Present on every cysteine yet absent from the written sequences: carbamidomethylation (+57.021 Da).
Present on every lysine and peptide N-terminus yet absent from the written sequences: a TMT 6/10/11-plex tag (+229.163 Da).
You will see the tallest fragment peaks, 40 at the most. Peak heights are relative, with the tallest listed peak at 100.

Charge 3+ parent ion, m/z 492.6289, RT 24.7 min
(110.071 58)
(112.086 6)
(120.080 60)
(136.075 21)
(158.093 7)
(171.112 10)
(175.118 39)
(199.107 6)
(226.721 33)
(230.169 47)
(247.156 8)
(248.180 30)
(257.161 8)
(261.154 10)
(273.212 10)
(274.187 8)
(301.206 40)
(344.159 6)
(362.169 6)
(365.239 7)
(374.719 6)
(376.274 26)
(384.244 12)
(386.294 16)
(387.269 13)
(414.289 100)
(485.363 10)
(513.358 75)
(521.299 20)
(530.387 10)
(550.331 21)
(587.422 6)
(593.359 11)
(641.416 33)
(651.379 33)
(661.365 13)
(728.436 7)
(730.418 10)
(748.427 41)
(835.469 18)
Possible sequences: {"AIVQSPTYIVR": "99%"}
Modifications: only the fixed ones | Molecular formula: C65[13C]4H115N16[15N]O18 | Calculated mass: 1474.8711 Da | Share of listed intensity explained: 65% | Backbone bonds with an ion: 10 of 10 | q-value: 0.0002 | Neutral mass: 1474.865 Da | Order taken from the database: none
Explained peaks:
175.12	y1 +R
274.19	y2 +V
387.27	y3 +I
550.33	y4 +Y
651.38	y5 +T
748.43	y6 +P
374.72	y6++
835.47	y7 +S
301.21	b1 +A
414.29	b2 +I
513.36	b3 +V
641.42	b4 +Q
158.09	y1-NH3
257.16	y2-NH3
730.42	y6-H2O
273.21	a1
386.29	a2
485.36	a3
171.11	internal-PT-CO
199.11	internal-PT
344.16	internal-PTY-H2O
362.17	internal-PTY
112.09	imm. R-NH3
136.08	imm. Y
230.17	whole tag

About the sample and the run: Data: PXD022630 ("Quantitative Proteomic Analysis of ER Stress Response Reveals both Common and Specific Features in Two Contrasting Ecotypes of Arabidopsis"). Organism: Arabidopsis thaliana. Sample conditions: material: whole seedlings. Protein cleavage by trypsin. How were the spectra acquired? On Q Exactive, using HCD.